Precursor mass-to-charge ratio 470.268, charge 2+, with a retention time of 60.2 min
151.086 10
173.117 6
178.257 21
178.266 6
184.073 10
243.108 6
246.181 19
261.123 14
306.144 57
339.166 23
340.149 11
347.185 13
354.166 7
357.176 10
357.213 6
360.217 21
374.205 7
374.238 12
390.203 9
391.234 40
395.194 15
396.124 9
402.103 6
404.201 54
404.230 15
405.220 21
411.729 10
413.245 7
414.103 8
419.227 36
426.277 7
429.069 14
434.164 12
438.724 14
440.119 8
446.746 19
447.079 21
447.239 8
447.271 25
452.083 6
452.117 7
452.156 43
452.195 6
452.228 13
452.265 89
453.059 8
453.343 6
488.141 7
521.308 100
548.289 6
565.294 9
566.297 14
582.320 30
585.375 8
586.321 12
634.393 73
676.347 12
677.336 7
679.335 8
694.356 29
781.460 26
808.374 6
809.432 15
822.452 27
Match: TGFIFQKV
Match confidence: near certain
Alternatives: nothing close
Modified residues: none
Formula: C46H70N10O11
Backbone bonds with an ion: 6 of 7
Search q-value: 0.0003
Protein: FUN14 domain-containing protein 2 (FUNDC2, Q9BWH2)
Position in protein: 97-104
Observed mass: 938.521 Da
Annotated peaks:
151.086 10 ?
173.117 6 ?
178.257 21 ?
178.266 6 ?
184.073 10 ?
243.108 6 ?
246.181 19 y2
261.123 14 ?
306.144 57 b3
339.166 23 ?
340.149 11 ?
347.185 13 ?
354.166 7 ?
357.176 10 ?
357.213 6 y3-NH3
360.217 21 ?
374.205 7 ?
374.238 12 y3
390.203 9 ?
391.234 40 y6²⁺
395.194 15 ?
396.124 9 ?
402.103 6 ?
404.201 54 ?
404.230 15 int. FQK
405.220 21 ?
411.729 10 b7²⁺
413.245 7 ?
414.103 8 ?
419.227 36 b4
426.277 7 ?
429.069 14 ?
434.164 12 ?
438.724 14 ?
440.119 8 ?
446.746 19 ?
447.079 21 ?
447.239 8 ?
447.271 25 ?
452.083 6 ?
452.117 7 ?
452.156 43 ?
452.195 6 ?
452.228 13 ?
452.265 89 ?
453.059 8 ?
453.343 6 ?
488.141 7 ?
521.308 100 y4
548.289 6 b5-H2O
565.294 9 ?
566.297 14 b5
582.320 30 ?
585.375 8 ?
586.321 12 ?
634.393 73 y5
676.347 12 b6-H2O
677.336 7 ?
679.335 8 ?
694.356 29 b6
781.460 26 y6
808.374 6 ?
809.432 15 ?
822.452 27 b7

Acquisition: Sample: Homo sapiens. Recorded for this sample: material: brain tumor tissue; clinical group: medulloblastoma; extract: HLA class I immunoprecipitation (W6/32). Data were acquired on peptides that had not been treated with a protease. MS instrument: Orbitrap Fusion Lumos | fragmentation: CID.